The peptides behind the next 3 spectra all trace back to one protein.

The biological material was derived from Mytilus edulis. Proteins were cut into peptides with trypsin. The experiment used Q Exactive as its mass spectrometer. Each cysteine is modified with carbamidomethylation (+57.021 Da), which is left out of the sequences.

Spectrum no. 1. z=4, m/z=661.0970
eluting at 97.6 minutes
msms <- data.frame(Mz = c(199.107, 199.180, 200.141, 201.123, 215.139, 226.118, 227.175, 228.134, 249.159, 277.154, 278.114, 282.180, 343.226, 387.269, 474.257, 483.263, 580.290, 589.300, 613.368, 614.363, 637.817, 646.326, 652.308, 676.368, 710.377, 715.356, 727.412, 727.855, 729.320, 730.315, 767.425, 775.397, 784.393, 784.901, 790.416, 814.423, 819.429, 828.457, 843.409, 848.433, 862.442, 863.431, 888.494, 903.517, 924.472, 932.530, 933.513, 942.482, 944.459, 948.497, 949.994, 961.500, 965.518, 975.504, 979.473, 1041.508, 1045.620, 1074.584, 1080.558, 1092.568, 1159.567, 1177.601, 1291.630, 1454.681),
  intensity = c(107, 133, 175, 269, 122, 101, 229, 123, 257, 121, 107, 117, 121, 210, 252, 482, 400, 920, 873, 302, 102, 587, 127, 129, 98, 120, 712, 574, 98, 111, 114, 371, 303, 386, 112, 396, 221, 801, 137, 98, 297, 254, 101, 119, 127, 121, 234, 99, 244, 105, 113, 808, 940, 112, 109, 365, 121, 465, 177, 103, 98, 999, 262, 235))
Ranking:
* VSLADKEAFIIYNPDHTNPEVLR [0.99]
Peak assignments:
int. II-CO 199.180
int. SL 201.123
int. II 227.175
int. IY-CO 249.159
int. IY 277.154
int. YN 278.114
b3-H2O 282.180
y3 387.269
y8-H2O 2+ 474.257
y8 2+ 483.263
y10-H2O 2+ 580.290
y10 2+ 589.300
y5 613.368
b6 614.363
y11-NH3 2+ 637.817
y11 2+ 646.326
y6-NH3 710.377
y6 727.412
y12 2+ 727.855
y13-H2O 2+ 775.397
y13 2+ 784.393
y13 2+ M+1 784.901
b8 814.423
y7 828.457
b9-NH3 944.459
y8-NH3 948.497
y16 2+ 949.994
b9 961.500
y8 965.518
b10 1074.584
y9 1080.558
y10-H2O 1159.567
y10 1177.601
y11 1291.630
y12 1454.681

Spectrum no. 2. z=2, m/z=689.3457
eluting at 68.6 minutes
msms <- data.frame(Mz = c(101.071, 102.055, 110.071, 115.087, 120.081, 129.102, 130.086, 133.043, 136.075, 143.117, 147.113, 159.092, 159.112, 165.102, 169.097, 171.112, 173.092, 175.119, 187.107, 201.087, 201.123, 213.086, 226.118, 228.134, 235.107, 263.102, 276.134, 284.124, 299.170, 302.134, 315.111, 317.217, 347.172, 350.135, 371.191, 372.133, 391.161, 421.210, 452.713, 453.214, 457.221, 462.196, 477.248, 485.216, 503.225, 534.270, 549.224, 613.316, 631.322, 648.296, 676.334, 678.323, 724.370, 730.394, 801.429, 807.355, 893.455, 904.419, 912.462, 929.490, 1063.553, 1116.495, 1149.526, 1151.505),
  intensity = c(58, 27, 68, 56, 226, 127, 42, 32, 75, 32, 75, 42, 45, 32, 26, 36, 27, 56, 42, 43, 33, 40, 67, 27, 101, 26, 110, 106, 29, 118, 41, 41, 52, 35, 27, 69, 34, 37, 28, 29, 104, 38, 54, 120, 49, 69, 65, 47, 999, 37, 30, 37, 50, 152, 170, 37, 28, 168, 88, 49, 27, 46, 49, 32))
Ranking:
* VSDFQAVPGCGLK [0.99]
Peak assignments:
imm. Q 101.071
imm. F 120.081
y1-H2O 129.102
y1-NH3 130.086
imm. C(cam) 133.043
int. AV-CO 143.117
y1 147.113
a2 159.112
b2-H2O 169.097
int. AV 171.112
b2 187.107
int. DF-CO 235.107
int. DF 263.102
int. FQ 276.134
b3-H2O 284.124
int. QAV 299.170
b3 302.134
int. PGC 315.111
y3 317.217
int. FQA 347.172
int. SDF 350.135
int. PGCG 372.133
int. DFQ 391.161
int. DFQA 462.196
y4 477.248
int. PGCGL 485.216
y5 534.270
y6 631.322
b6 648.296
y7 730.394
y8 801.429
y9-NH3 912.462
y9 929.490
Probable second peptide in the scan: KM(ox)FSTLPQPDPEECTIR (3+), giving y1 175.119, y5 678.323, b6 724.370, y7 904.419, y9 1116.495

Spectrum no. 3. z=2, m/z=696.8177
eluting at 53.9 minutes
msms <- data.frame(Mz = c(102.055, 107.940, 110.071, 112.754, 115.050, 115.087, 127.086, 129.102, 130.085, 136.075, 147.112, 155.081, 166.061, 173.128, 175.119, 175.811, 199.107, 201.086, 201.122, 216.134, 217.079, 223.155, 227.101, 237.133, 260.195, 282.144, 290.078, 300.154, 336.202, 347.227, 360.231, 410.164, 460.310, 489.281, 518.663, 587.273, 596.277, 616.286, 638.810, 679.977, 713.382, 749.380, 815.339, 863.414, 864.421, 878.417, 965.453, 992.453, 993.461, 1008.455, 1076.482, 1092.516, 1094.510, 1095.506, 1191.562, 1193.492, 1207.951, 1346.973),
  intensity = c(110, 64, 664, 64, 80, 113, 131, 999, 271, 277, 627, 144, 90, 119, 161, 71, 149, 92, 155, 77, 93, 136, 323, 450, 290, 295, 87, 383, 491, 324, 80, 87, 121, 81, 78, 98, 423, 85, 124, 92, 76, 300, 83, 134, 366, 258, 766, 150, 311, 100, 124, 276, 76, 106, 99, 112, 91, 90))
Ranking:
* SGGPESECEISIK [0.99]
Peak assignments:
imm. E 102.055
y1-H2O 129.102
y1-NH3 130.085
y1 147.112
y2 260.195
y3 347.227
b5-H2O 410.164
y4 460.310
y10-H2O 2+ 587.273
y10 2+ 596.277
y6 749.380
y7 878.417
y8 965.453
y9-H2O 1076.482
y9 1094.510
y10 1191.562

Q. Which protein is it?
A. P-type Cu(+) transporter (MEDL_5641, A0A8S3Q6R1).

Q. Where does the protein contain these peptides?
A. VSLADKEAFIIYNPDHTNPEVLR (235-257), SGGPESECEISIK (290-302), VSDFQAVPGCGLK (1054-1066).

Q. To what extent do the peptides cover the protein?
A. 49 out of 1473 residues (3%).